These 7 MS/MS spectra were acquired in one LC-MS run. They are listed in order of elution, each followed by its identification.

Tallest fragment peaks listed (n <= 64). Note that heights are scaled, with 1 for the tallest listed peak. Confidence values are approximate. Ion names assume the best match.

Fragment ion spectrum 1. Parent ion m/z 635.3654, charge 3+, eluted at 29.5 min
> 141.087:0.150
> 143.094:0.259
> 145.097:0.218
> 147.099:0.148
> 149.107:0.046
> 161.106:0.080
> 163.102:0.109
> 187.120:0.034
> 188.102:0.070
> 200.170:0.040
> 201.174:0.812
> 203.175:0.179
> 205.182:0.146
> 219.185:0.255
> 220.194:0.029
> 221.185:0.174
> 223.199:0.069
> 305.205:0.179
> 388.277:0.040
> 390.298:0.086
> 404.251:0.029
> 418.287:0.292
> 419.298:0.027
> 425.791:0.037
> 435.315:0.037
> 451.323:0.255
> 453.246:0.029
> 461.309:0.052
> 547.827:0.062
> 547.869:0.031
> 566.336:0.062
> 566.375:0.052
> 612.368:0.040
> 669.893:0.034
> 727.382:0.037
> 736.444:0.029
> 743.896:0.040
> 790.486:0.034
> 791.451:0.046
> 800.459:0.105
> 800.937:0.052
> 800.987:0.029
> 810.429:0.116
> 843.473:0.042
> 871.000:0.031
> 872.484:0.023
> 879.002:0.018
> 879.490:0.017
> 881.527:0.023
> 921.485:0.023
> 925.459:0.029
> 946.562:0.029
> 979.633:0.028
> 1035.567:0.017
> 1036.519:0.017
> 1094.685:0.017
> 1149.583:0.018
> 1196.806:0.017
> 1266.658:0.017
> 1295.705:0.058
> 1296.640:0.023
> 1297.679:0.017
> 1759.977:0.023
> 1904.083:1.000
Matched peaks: 451.323 (y1); 566.336 (y2); 810.429 (y4); 925.459 (y5); 743.896 (y7++); 979.633 (b3); 1094.685 (b4); 547.827 (b4++); 612.368 (b5++); 727.382 (b7++); 390.298 (a1); 1904.083 (precursor)
Possible identities:
1. [iTRAQ8plex]-IK[iTRAQ8plex]EDEDDK[iTRAQ8plex]	fairly high

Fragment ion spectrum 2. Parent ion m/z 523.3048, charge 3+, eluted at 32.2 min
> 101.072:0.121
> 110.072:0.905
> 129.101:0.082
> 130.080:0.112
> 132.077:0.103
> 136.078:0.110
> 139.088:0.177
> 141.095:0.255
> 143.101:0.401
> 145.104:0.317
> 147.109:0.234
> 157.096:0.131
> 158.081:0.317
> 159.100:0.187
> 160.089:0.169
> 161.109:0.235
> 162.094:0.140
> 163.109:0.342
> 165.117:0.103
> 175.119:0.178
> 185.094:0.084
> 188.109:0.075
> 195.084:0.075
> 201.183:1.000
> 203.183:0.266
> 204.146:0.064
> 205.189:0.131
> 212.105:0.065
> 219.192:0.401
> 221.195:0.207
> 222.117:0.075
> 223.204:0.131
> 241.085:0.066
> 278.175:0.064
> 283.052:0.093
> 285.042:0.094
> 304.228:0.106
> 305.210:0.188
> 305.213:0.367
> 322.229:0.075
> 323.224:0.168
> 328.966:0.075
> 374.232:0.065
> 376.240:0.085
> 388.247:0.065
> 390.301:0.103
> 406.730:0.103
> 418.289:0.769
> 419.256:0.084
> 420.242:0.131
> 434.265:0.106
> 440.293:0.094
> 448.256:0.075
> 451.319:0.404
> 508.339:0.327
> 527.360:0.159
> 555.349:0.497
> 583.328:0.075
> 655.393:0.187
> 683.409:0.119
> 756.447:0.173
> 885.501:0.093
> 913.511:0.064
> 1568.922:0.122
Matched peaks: 451.319 (y1); 508.339 (y2); 756.447 (y4); 885.501 (y5); 418.289 (b1); 555.349 (b2); 683.409 (b3); 406.730 (b4++); 913.511 (b5); 448.256 (b5-H2O++); 390.301 (a1); 527.360 (a2); 101.072 (imm. Q); 110.072 (imm. H); 305.210 (whole tag)
Possible identities:
1. [iTRAQ8plex]-IHQETFGK[iTRAQ8plex]	high
Taxon: Homo sapiens

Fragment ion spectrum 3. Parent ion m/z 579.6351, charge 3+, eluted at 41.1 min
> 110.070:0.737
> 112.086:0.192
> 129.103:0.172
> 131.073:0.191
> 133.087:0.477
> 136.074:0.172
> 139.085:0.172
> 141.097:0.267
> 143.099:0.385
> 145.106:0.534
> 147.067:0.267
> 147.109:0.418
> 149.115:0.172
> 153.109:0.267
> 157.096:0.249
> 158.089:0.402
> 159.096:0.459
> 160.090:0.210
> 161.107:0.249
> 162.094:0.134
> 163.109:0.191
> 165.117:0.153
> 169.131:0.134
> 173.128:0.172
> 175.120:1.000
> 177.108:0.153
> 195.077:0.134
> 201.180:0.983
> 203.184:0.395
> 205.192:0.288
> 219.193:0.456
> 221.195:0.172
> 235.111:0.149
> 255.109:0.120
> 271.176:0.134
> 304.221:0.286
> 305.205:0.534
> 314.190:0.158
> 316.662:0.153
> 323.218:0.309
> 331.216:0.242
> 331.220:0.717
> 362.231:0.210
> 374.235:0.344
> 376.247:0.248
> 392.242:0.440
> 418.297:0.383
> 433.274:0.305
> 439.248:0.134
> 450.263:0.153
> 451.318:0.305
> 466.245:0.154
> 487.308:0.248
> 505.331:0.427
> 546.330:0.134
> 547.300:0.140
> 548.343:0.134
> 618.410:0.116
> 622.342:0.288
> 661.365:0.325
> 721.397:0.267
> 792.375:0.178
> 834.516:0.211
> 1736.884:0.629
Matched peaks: 175.120 (y1); 331.220 (y2); 316.662 (y4++); 392.242 (b1); 505.331 (b2); 618.410 (b3); 314.190 (y2-NH3); 1736.884 (precursor); 112.086 (imm. R-NH3)
Possible identities:
1. [iTRAQ8plex]-SLIEEGGDWDRR	high
Taxon: Homo sapiens

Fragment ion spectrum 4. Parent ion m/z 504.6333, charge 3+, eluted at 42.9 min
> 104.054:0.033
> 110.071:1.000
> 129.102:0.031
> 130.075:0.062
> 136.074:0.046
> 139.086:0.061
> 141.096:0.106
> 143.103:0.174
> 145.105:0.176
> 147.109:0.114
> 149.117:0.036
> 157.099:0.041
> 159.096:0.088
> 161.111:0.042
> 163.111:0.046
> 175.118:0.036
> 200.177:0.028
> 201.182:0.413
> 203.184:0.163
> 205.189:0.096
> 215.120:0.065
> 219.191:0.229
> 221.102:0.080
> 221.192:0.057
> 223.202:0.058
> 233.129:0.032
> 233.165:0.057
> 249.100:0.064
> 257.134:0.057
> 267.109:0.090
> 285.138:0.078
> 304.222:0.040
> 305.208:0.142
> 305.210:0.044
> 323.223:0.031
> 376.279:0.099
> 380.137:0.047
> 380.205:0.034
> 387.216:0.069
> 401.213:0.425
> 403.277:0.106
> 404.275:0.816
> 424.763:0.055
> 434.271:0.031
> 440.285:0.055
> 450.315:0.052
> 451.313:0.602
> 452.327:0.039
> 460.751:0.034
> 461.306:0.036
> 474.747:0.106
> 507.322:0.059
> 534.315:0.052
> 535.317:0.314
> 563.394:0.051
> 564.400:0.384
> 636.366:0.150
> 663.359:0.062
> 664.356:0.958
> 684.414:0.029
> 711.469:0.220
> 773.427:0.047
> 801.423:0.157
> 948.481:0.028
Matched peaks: 451.313 (y1); 564.400 (y2); 711.469 (y3); 424.763 (y4++); 404.275 (b1); 535.317 (b2); 664.356 (b3); 801.423 (b4); 401.213 (b4++); 948.481 (b5); 474.747 (b5++); 376.279 (a1); 507.322 (a2); 636.366 (a3); 104.054 (imm. M); 110.071 (imm. H); 305.210 (whole tag)
Possible identities:
1. [iTRAQ8plex]-VMEHFIK[iTRAQ8plex]	high
Taxon: Homo sapiens

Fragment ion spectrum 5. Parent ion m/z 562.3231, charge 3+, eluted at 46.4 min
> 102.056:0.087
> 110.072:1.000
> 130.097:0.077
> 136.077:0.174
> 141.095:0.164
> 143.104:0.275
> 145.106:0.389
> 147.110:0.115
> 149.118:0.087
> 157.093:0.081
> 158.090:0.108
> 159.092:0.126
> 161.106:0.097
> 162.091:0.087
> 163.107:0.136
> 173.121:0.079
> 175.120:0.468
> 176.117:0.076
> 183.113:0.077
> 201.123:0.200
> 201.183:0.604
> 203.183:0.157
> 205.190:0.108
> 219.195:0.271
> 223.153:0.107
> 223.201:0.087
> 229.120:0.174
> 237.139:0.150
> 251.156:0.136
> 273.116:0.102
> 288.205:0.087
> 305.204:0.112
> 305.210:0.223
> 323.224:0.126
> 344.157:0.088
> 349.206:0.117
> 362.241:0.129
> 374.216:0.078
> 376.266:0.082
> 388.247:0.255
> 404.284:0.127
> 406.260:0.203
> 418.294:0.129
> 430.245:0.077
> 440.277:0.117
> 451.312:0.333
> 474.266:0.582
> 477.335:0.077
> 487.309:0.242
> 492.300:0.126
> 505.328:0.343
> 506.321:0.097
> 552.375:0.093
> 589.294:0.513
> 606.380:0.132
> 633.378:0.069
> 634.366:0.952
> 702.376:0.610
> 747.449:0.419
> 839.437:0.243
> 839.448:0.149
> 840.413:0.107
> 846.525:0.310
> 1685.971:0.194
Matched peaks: 175.120 (y1); 474.266 (y4); 589.294 (y5); 702.376 (y6); 839.437 (y7); 406.260 (b1); 505.328 (b2); 634.366 (b3); 747.449 (b4); 846.525 (b5); 492.300 (b6++); 158.090 (y1-NH3); 273.116 (y2-NH3); 344.157 (y3-NH3); 229.120 (y4-NH3++); 477.335 (a2); 606.380 (a3); 102.056 (imm. E); 110.072 (imm. H); 305.210 (whole tag)
Possible identities:
1. [iTRAQ8plex]-TVEIVHIDIADR	high
Taxon: Homo sapiens

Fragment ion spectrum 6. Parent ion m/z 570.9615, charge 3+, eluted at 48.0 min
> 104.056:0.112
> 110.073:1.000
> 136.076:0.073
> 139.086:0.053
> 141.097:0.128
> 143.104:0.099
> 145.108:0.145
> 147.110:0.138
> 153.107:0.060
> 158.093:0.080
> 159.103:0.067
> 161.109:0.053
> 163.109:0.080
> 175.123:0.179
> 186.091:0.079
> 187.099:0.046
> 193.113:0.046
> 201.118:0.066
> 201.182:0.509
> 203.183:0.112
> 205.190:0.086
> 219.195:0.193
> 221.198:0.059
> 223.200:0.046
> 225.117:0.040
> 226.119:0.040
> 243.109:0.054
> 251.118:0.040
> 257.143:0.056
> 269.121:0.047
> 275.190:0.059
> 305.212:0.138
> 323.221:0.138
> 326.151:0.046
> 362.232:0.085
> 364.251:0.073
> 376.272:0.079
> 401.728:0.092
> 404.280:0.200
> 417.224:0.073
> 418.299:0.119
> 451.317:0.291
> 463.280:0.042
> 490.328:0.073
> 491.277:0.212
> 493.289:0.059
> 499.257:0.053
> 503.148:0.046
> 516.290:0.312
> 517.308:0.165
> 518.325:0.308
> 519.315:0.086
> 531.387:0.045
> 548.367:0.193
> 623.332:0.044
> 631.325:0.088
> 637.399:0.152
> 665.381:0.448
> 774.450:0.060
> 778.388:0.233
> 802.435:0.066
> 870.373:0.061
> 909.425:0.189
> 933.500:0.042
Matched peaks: 417.224 (y4); 516.290 (y5); 631.325 (y6); 778.388 (y7); 909.425 (y8); 404.280 (b1); 518.325 (b2); 665.381 (b3); 802.435 (b4); 401.728 (b4++); 933.500 (b5); 158.093 (y1-NH3); 499.257 (y5-NH3); 490.328 (a2); 637.399 (a3); 243.109 (int(GGQ)); 104.056 (imm. M); 110.073 (imm. H); 305.212 (whole tag)
Possible identities:
1. [iTRAQ8plex]-VNFHMFDVGGQR	high

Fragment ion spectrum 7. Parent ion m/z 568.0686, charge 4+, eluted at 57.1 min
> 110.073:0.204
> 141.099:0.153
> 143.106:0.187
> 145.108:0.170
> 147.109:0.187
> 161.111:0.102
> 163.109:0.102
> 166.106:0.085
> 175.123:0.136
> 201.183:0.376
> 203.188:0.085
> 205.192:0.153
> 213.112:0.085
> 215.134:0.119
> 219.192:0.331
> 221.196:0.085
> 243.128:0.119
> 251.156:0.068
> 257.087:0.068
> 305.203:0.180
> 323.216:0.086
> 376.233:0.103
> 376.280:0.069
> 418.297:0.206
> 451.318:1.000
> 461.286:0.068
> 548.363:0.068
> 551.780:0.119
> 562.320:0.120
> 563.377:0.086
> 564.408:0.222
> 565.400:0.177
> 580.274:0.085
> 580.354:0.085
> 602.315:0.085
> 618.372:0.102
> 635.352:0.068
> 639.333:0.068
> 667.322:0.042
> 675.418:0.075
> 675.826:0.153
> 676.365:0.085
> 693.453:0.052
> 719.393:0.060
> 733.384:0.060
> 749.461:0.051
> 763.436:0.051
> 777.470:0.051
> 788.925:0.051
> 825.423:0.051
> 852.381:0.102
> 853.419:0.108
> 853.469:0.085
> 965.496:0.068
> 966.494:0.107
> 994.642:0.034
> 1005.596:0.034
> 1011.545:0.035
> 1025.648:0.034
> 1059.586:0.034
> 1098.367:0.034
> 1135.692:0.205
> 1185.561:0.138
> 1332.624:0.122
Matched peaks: 451.318 (y1); 564.408 (y2); 693.453 (y3); 852.381 (b5); 551.780 (b7++); 675.826 (b9++); 788.925 (b11++); 853.419 (b12++); 1185.561 (b8-H2O); 1332.624 (b9-H2O); 110.073 (imm. H)
Possible identities:
1. [iTRAQ8plex]-TESDDLHTFLLEIK[iTRAQ8plex]	fairly high
Taxon: Homo sapiens

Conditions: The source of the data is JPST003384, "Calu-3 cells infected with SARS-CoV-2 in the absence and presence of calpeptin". Derived from Homo sapiens. Conditions of this sample: strain: Calu-3; material: cells. Proteins were subjected to digestion with trypsin. Data acquired on TripleTOF 5600.